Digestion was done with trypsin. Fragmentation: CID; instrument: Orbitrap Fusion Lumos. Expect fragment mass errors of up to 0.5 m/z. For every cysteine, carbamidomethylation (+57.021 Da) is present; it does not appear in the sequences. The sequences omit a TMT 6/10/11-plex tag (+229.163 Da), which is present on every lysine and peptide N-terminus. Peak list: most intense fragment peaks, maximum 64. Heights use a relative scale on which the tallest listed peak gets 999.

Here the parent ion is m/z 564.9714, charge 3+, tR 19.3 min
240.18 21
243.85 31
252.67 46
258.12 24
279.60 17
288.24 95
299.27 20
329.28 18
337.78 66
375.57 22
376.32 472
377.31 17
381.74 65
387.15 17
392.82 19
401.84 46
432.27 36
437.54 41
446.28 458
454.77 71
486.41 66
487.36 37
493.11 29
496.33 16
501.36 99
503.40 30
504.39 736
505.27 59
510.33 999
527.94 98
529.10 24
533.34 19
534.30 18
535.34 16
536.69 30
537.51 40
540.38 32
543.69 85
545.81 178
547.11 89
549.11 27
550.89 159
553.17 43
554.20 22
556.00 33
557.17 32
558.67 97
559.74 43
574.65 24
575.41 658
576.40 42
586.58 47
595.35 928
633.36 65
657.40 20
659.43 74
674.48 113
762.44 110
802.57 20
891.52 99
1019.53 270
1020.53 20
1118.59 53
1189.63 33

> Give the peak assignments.
y2²⁺ (252.67) | y3²⁺ (288.24) | y4²⁺ (337.78) | y1 (376.32) | y1 M+1 (377.31) | y5²⁺ (401.84) | b5²⁺ (446.28) | b6-H2O²⁺ (501.36) | y2 (504.39) | y2 M+1 (505.27) | b6²⁺ (510.33) | b7-H2O²⁺ (550.89) | y3 (575.41) | y3 M+1 (576.40) | b8²⁺ (595.35) | b3 (633.36) | y4 (674.48) | b4 (762.44) | y5 (802.57) | b5 (891.52) | b6 (1019.53) | b6 M+1 (1020.53) | b7 (1118.59) | b8 (1189.63)

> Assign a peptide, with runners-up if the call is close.
#1 QQM[+15.9949]EEQVAQK | 0.99

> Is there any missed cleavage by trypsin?
The peptide contains none.

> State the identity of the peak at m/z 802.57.
The peak at m/z 802.57 is assigned to y5, which represents the last 5 residues (QVAQK), charge 1+.

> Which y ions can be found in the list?
y1, y2, y3, y4 and y5.

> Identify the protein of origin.
Switch-associated protein 70 (SWAP70, Q9UH65), residues 399 to 408.